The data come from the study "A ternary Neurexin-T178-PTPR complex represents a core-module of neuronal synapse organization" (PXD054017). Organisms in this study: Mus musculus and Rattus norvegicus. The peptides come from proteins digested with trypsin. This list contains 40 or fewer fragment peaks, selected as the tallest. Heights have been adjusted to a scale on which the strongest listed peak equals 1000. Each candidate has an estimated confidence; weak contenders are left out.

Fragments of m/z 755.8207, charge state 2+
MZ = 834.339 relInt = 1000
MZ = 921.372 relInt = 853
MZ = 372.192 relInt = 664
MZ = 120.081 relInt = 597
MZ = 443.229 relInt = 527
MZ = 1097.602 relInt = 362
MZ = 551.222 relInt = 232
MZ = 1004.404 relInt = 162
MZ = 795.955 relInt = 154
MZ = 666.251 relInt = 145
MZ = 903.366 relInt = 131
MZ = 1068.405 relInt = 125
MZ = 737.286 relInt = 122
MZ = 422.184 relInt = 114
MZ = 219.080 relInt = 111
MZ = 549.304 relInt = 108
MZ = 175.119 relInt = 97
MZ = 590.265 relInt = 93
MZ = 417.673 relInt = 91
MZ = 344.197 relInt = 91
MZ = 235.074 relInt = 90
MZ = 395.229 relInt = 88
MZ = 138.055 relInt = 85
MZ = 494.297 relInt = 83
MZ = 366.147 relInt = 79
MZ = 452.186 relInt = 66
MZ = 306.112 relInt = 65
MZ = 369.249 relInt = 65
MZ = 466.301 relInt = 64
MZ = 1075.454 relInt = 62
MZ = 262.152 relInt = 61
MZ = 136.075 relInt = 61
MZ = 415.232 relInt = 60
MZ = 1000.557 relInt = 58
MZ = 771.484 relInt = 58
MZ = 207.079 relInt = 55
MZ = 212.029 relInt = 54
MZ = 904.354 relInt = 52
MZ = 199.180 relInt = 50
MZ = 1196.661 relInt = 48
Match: [-17.0265]-QLFAM[+15.9949]SPADEC[+57.0215]SR [high, 99%]
PTMs: cyclisation to pyroglutamate on the N-terminus, oxidation on M5 and carbamidomethylation on C11 | Calculated monoisotopic mass: 1509.6228 Da | Explained intensity: 81% | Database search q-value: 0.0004 | Residues whose order the peaks leave open: Q1-F3
Peaks accounted for:
MZ = 834.339 relInt = 1000 ion = y7
MZ = 921.372 relInt = 853 ion = y8
MZ = 372.192 relInt = 664 ion = b3
MZ = 120.081 relInt = 597 ion = imm. F
MZ = 443.229 relInt = 527 ion = b4
MZ = 1097.602 relInt = 362 ion = n/a
MZ = 551.222 relInt = 232 ion = y4
MZ = 1004.404 relInt = 162 ion = y9-CH4SO
MZ = 795.955 relInt = 154 ion = n/a
MZ = 666.251 relInt = 145 ion = y5
MZ = 903.366 relInt = 131 ion = y8-H2O
MZ = 1068.405 relInt = 125 ion = y9
MZ = 737.286 relInt = 122 ion = y6
MZ = 422.184 relInt = 114 ion = y3
MZ = 219.080 relInt = 111 ion = internal-AM[+15.9949]
MZ = 549.304 relInt = 108 ion = n/a
MZ = 175.119 relInt = 97 ion = y1
MZ = 590.265 relInt = 93 ion = b5
MZ = 417.673 relInt = 91 ion = y7++
MZ = 344.197 relInt = 91 ion = a3
MZ = 235.074 relInt = 90 ion = internal-M[+15.9949]S
MZ = 395.229 relInt = 88 ion = n/a
MZ = 138.055 relInt = 85 ion = n/a
MZ = 494.297 relInt = 83 ion = n/a
MZ = 366.147 relInt = 79 ion = internal-FAM[+15.9949]
MZ = 452.186 relInt = 66 ion = y8-H2O++
MZ = 306.112 relInt = 65 ion = internal-AM[+15.9949]S
MZ = 369.249 relInt = 65 ion = n/a
MZ = 466.301 relInt = 64 ion = n/a
MZ = 1075.454 relInt = 62 ion = y10-CH4SO
MZ = 262.152 relInt = 61 ion = y2
MZ = 136.075 relInt = 61 ion = n/a
MZ = 415.232 relInt = 60 ion = a4
MZ = 1000.557 relInt = 58 ion = n/a
MZ = 771.484 relInt = 58 ion = n/a
MZ = 207.079 relInt = 55 ion = internal-M[+15.9949]S-CO
MZ = 212.029 relInt = 54 ion = n/a
MZ = 904.354 relInt = 52 ion = y8-NH3
MZ = 199.180 relInt = 50 ion = n/a
MZ = 1196.661 relInt = 48 ion = n/a